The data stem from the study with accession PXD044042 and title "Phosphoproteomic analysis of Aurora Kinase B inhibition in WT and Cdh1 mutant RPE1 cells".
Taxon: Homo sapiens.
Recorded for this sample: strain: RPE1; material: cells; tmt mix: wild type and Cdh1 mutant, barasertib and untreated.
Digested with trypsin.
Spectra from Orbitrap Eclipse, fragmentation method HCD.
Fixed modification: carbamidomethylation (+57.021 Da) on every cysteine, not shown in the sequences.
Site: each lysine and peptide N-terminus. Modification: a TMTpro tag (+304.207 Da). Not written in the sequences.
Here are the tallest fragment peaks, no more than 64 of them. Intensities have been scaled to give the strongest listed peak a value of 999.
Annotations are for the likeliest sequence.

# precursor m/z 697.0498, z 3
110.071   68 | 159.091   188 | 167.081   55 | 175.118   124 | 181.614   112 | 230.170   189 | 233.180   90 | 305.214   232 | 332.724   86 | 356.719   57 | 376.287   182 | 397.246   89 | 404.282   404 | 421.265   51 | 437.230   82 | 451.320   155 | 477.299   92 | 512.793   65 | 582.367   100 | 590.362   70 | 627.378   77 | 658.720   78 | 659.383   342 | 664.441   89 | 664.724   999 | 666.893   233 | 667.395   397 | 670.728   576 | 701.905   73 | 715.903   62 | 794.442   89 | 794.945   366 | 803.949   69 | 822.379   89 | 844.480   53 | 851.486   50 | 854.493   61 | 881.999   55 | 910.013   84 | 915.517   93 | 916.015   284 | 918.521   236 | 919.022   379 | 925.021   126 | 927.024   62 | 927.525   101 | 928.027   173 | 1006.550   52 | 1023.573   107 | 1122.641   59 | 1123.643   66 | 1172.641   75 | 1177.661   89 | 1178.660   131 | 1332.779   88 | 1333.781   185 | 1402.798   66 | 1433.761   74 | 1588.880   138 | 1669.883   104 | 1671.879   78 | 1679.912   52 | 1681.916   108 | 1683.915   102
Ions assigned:
y1 +R	175.118
y3 +GK	664.441
y3(2+)	332.724
y4(2+) +E	397.246
y6 +TE	1023.573
y7 +V	1122.641
y9 +PL	1332.779
y9(2+)	666.893
b1 +V	404.282
b2 +W	590.362
y6-NH3	1006.550
y11-H3PO4(2+)	794.442
b3-H3PO4	659.383
a1	376.287
immonium W	159.091
cleaved tag	305.214
y7 M+1	1123.643
Top candidate: VWS[Phospho]PLVTEEGKR
Certainty: very strong
Competing matches: none found
Modifications: phosphorylation on S3
Molecular formula: C79[13C]14H152N19[15N]4O28P
Mass error: +0.5 ppm
Intensity explained: 27%
Protein match: PDZ and LIM domain protein 1 (PDLIM1, O00151)
Observed mass: 2088.128 Da
Order not fixed by the main ion series: P4-L5, T7-E8, G10-K11